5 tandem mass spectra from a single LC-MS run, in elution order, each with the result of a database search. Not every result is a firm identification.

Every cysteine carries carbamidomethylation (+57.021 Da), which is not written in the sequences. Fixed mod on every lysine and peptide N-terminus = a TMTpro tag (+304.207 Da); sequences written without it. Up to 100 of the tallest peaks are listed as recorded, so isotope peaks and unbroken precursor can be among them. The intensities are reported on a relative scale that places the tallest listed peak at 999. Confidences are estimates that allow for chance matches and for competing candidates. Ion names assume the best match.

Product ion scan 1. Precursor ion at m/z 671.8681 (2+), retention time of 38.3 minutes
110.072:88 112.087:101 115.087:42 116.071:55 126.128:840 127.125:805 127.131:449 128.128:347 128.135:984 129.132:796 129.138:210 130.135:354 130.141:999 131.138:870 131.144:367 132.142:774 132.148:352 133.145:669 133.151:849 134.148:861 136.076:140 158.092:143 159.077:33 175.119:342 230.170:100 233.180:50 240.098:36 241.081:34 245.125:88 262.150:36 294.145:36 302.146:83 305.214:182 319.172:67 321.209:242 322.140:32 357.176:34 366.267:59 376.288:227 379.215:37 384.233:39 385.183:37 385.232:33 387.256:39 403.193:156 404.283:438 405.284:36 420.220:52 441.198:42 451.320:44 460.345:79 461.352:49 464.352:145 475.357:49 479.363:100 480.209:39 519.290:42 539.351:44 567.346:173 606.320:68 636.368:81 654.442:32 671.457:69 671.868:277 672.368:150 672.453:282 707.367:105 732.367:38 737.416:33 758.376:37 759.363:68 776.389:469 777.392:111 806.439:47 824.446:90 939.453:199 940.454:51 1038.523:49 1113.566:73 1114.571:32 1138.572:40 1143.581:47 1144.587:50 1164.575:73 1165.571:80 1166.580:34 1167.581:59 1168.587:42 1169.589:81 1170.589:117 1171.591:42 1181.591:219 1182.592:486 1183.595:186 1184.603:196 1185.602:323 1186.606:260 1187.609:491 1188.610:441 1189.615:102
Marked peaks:
* 130.141 = reporter
* 128.135 = reporter
* 131.138 = reporter
* 134.148 = reporter
* 133.151 = reporter
* 126.128 = reporter
* 127.125 = reporter
* 129.132 = reporter
* 132.142 = reporter
* 133.145 = reporter
* 776.389 = y8
* 127.131 = reporter
* 404.283 = b1
* 131.144 = reporter
* 130.135 = reporter
* 132.148 = reporter
* 128.128 = reporter
* 175.119 = y1
* 671.868 = precursor 2+
* 376.288 = a1
* 129.138 = reporter
* 939.453 = y9
* 305.214 = intact tag
* 567.346 = b2
* 403.193 = y4-NH3
* 672.368 = precursor 2+ iso1
* 158.092 = y1-NH3
* 136.076 = imm(Y)
* 777.392 = y8 iso1
* 707.367 = y7
* 112.087 = imm(R-NH3)
* 824.446 = b5
* 245.125 = y2-NH3
* 302.146 = y3-NH3
* 636.368 = b3
* 759.363 = y8-NH3
* 606.320 = y6
* 319.172 = y3
* 420.220 = y4
* 940.454 = y9 iso1
* 806.439 = b5-H2O
* 539.351 = a2
* 519.290 = y5
* 758.376 = y8-H2O
* 405.284 = b1 iso1
* 262.150 = y2
* 357.176 = internal S(-18.01)TSV
* 737.416 = b4
Best hit: VYS(-18.01)TSVTGSR
Estimated confidence: fairly confident
Calculated monoisotopic mass: 1341.7213 Da
Intensity explained: 73%
Backbone bonds with an ion: 9 of 9
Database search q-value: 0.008
Precursor neutral mass: 1341.722 Da

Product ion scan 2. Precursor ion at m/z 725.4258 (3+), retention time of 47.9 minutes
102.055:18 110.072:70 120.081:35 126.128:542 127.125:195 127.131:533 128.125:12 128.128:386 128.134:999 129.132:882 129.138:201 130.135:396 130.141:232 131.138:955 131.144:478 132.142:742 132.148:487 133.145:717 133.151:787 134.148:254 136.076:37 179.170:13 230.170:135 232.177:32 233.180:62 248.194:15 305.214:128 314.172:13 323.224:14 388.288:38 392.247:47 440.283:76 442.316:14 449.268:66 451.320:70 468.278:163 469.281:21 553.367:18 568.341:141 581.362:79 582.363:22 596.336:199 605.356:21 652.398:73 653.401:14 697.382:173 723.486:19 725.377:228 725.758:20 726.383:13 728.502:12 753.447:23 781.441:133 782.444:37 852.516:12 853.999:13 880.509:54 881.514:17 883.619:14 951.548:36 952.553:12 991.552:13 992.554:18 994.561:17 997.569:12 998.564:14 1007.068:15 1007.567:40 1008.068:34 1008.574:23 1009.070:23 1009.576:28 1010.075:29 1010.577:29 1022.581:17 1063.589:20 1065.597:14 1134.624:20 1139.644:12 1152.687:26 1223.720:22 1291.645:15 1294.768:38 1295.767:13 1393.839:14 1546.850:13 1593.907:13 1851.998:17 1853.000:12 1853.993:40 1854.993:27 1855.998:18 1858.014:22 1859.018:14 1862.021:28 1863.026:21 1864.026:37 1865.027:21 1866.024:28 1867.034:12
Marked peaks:
* 128.134 = reporter
* 131.138 = reporter
* 129.132 = reporter
* 133.151 = reporter
* 132.142 = reporter
* 133.145 = reporter
* 126.128 = reporter
* 127.131 = reporter
* 132.148 = reporter
* 131.144 = reporter
* 130.135 = reporter
* 128.128 = reporter
* 134.148 = reporter
* 130.141 = reporter
* 129.138 = reporter
* 127.125 = reporter
* 468.278 = b1
* 781.441 = b4
* 305.214 = intact tag
* 581.362 = b2
* 440.283 = a1
* 652.398 = b3
* 451.320 = y1
* 880.509 = b5
* 1294.768 = y7
* 136.076 = imm(Y)
* 782.444 = b4 iso1
* 951.548 = b6
* 1152.687 = y5
* 753.447 = a4
* 1223.720 = y6
* 582.363 = b2 iso1
* 469.281 = b1 iso1
* 102.055 = imm(E)
* 553.367 = a2
* 1022.581 = b7
* 881.514 = b5 iso1
* 1291.645 = b10
* 653.401 = b3 iso1
* 883.619 = y2
* 1393.839 = y8
* 442.316 = y2 2+
* 1295.767 = y7 iso1
* 1593.907 = y10
* 853.999 = y11 2+
* 314.172 = internal LAE
* 952.553 = b6 iso1
* 852.516 = a5
* 128.125 = reporter
Best hit: YLAEVAAGD(-18.01)DKK
Estimated confidence: tentative
Lower-ranked matches: YLAEVAAGDD(-18.01)KK [tentative]
Precursor neutral mass: 2173.256 Da

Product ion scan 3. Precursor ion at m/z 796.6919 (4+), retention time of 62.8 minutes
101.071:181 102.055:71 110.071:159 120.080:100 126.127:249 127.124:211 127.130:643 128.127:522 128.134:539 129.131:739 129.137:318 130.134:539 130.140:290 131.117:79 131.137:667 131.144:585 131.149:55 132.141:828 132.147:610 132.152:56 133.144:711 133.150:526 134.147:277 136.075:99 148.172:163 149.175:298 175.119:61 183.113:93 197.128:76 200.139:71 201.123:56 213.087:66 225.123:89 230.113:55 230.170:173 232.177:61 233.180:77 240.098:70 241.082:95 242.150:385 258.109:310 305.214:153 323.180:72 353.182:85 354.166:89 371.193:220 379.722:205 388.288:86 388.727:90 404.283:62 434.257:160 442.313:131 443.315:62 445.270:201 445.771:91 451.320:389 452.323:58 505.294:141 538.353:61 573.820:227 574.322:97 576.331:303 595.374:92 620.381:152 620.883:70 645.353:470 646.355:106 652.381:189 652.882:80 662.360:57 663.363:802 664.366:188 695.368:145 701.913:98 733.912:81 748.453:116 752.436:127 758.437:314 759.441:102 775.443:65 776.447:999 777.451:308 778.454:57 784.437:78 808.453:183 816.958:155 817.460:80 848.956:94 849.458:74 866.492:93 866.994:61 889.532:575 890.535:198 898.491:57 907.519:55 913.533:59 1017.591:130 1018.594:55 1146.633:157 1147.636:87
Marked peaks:
* 776.447 = b5
* 132.141 = reporter
* 663.363 = b4
* 129.131 = reporter
* 133.144 = reporter
* 131.137 = reporter
* 127.130 = reporter
* 132.147 = reporter
* 131.144 = reporter
* 889.532 = b6
* 130.134 = reporter
* 128.134 = reporter
* 133.150 = reporter
* 128.127 = reporter
* 645.353 = b4-H2O
* 451.320 = y1
* 242.150 = internal LQ
* 129.137 = reporter
* 758.437 = b5-H2O
* 258.109 = internal QE
* 777.451 = b5 iso1
* 576.331 = b3
* 130.140 = reporter
* 134.147 = reporter
* 126.127 = reporter
* 371.193 = internal LQE
* 127.124 = reporter
* 890.535 = b6 iso1
* 652.381 = y6 2+
* 664.366 = b4 iso1
* 101.071 = imm(Q)
* 434.257 = b1
* 1146.633 = b8
* 816.958 = y9-CH4SO 2+
* 305.214 = intact tag
* 620.381 = y6-CH4SO 2+
* 505.294 = b2
* 442.313 = y2 2+
* 1017.591 = b7
* 752.436 = y8-CH4SO 2+
* 748.453 = a5
* 646.355 = b4-H2O iso1
* 759.441 = b5-H2O iso1
* 136.075 = imm(Y)
* 701.913 = y7-CH4SO 2+
* 848.956 = y9 2+
* 183.113 = internal SI-H2O
* 866.492 = y10-CH4SO 2+
* 1147.636 = b8 iso1
* 353.182 = internal LQE-H2O
* 733.912 = y7 2+
* 817.460 = y9-CH4SO 2+ iso1
* 652.882 = y6 2+ iso1
* 784.437 = y8 2+
* 849.458 = y9 2+ iso1
* 102.055 = imm(E)
* 240.098 = internal QE-H2O
* 620.883 = y6-CH4SO 2+ iso1
* 866.994 = y10-CH4SO 2+ iso1
* 452.323 = y1 iso1
* 778.454 = b5 iso2
* 898.491 = y10 2+
* 201.123 = internal SI
* 132.152 = reporter
* 230.113 = internal AAS
* 131.149 = reporter
* 1018.594 = b7 iso1
Best hit: EAASILQELQVETYGSM(+15.99)EKK picked at isotope +1
Estimated confidence: confident
Calculated monoisotopic mass: 3181.7362 Da
Intensity explained: 83%
Backbone bonds with an ion: 15 of 19
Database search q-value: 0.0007
Precursor neutral mass: 3182.738 Da (M+1 peak)

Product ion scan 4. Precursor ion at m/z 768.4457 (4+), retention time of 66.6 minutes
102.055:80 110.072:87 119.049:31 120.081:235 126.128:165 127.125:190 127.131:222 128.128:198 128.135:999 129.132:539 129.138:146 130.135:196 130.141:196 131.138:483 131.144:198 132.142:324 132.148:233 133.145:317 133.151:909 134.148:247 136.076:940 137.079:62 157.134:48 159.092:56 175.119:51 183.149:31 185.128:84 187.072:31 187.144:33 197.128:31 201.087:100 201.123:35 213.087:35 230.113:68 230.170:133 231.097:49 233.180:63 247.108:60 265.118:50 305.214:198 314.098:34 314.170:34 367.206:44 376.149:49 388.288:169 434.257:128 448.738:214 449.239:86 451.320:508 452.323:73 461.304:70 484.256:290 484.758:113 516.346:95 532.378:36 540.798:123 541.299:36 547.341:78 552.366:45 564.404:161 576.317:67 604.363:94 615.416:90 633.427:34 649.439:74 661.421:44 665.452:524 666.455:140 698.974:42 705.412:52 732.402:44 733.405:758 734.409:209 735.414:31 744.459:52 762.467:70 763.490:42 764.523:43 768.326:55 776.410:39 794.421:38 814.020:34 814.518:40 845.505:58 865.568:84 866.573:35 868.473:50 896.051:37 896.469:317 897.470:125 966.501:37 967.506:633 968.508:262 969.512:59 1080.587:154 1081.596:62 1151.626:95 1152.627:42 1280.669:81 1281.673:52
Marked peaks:
* 128.135 = reporter
* 136.076 = imm(Y)
* 133.151 = reporter
* 733.405 = b4
* 967.506 = b6
* 129.132 = reporter
* 665.452 = y3
* 451.320 = y1
* 131.138 = reporter
* 132.142 = reporter
* 896.469 = b5
* 133.145 = reporter
* 968.508 = b6 iso1
* 134.148 = reporter
* 132.148 = reporter
* 127.131 = reporter
* 734.409 = b4 iso1
* 128.128 = reporter
* 305.214 = intact tag
* 131.144 = reporter
* 130.135 = reporter
* 130.141 = reporter
* 127.125 = reporter
* 126.128 = reporter
* 564.404 = y2
* 1080.587 = b7
* 129.138 = reporter
* 666.455 = y3 iso1
* 434.257 = b1
* 897.470 = b5 iso1
* 201.087 = internal AE
* 1151.626 = b8
* 604.363 = b3
* 615.416 = internal VKT-H2O
* 865.568 = y5
* 185.128 = internal AL
* 1280.669 = b9
* 102.055 = imm(E)
* 547.341 = b2
* 649.439 = y6 2+
* 452.323 = y1 iso1
* 762.467 = internal TEVK
* 137.079 = imm(Y) iso1
* 1081.596 = b7 iso1
* 247.108 = internal YT-H2O
* 969.512 = b6 iso2
* 1281.673 = b9 iso1
* 705.412 = a4
* 265.118 = internal YT
* 868.473 = a5
* 231.097 = internal TE
* 157.134 = internal AL-CO
* 661.421 = internal EVK
* 764.523 = y4
* 1152.627 = b8 iso1
* 698.974 = y7 2+
* 763.490 = y8 2+
* 814.518 = y9 2+ iso1
* 532.378 = internal VK
* 213.087 = internal TE-H2O
* 201.123 = internal TV
* 866.573 = y5 iso1
* 814.020 = y9 2+
* 633.427 = internal VKT
* 314.170 = internal LAE
* 735.414 = b4 iso2
* 187.072 = internal GE
Best hit: ELGEYALAEYTEVKTVTIK picked at isotope +1
Estimated confidence: confident
Calculated monoisotopic mass: 3068.7467 Da
Intensity explained: 83%
Backbone bonds with an ion: 18 of 18
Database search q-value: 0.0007
Precursor neutral mass: 3069.754 Da (M+1 peak)

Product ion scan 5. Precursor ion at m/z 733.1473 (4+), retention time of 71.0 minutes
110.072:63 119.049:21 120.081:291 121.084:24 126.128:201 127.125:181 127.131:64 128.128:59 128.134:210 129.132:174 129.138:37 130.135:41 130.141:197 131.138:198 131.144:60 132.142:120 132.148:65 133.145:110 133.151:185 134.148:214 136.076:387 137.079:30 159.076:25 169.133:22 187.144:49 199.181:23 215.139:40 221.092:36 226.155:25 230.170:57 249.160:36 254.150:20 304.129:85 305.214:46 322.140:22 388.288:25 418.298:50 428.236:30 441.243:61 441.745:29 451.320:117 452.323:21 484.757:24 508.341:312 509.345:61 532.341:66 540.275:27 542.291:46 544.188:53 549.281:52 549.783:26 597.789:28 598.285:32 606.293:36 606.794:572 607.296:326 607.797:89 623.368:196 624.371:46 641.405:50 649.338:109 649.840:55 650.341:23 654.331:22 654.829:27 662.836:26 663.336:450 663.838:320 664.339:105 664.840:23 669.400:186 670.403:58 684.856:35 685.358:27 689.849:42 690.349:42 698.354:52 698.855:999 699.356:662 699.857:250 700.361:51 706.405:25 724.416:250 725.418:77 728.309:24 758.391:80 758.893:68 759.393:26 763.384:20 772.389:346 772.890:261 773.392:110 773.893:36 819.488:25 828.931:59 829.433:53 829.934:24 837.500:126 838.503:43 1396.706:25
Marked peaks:
* 698.855 = b10 2+
* 699.356 = b10 2+ iso1
* 606.794 = b8 2+
* 663.336 = b9 2+
* 136.076 = imm(Y)
* 772.389 = b11 2+
* 607.296 = b8 2+ iso1
* 663.838 = b9 2+ iso1
* 508.341 = y2
* 120.081 = imm(F)
* 772.890 = b11 2+ iso1
* 699.857 = b10 2+ iso2
* 724.416 = y4
* 134.148 = reporter
* 128.134 = reporter
* 126.128 = reporter
* 131.138 = reporter
* 130.141 = reporter
* 623.368 = y3
* 669.400 = b3
* 133.151 = reporter
* 127.125 = reporter
* 129.132 = reporter
* 837.500 = y5
* 132.142 = reporter
* 451.320 = y1
* 773.392 = b11 2+ iso2
* 133.145 = reporter
* 664.339 = b9 2+ iso2
* 607.797 = b8 2+ iso2
* 304.129 = internal YGT-H2O
* 725.418 = y4 iso1
* 532.341 = b2
* 132.148 = reporter
* 127.131 = reporter
* 110.072 = imm(H)
* 509.345 = y2 iso1
* 441.243 = b5 2+
* 131.144 = reporter
* 828.931 = b12 2+
* 128.128 = reporter
* 670.403 = b3 iso1
* 544.188 = internal PDSED
* 829.433 = b12 2+ iso1
* 549.281 = b7 2+
* 700.361 = b10 2+ iso3
* 418.298 = b1
* 641.405 = a3
* 187.144 = internal TI-CO
* 305.214 = intact tag
* 624.371 = y3 iso1
* 838.503 = y5 iso1
* 689.849 = b10-H2O 2+
* 690.349 = b10-H2O 2+ iso1
* 130.135 = reporter
* 215.139 = internal TI
* 129.138 = reporter
* 221.092 = internal YG
* 773.893 = b11 2+ iso3
* 598.285 = b8-NH3 2+
* 137.079 = imm(Y) iso1
* 441.745 = b5 2+ iso1
* 597.789 = b8-H2O 2+
* 540.275 = b7-H2O 2+
* 654.829 = b9-NH3 2+
* 549.783 = b7 2+ iso1
* 706.405 = y4-H2O
* 819.488 = y5-H2O
* 159.076 = internal GT
* 1396.706 = b10
* 829.934 = b12 2+ iso2
* 121.084 = imm(F) iso1
* 484.757 = b6 2+
* 664.840 = b9 2+ iso3
* 654.331 = b9-H2O 2+
* 322.140 = internal YGT
* 452.323 = y1 iso1
* 763.384 = b11-H2O 2+
Best hit: INHPDSEDLAFLYGTILTDGK picked at isotope +2
Estimated confidence: confident
Calculated monoisotopic mass: 2926.5573 Da
Intensity explained: 92%
Backbone bonds with an ion: 16 of 20
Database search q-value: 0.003
Precursor neutral mass: 2928.560 Da (M+2 peak)

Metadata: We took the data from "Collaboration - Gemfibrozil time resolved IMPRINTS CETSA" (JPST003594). Organism: Homo sapiens. Conditions of this sample: strain: PC3; fraction: 12. The peptides result from digestion with trypsin. Spectra from Q Exactive, fragmentation method HCD.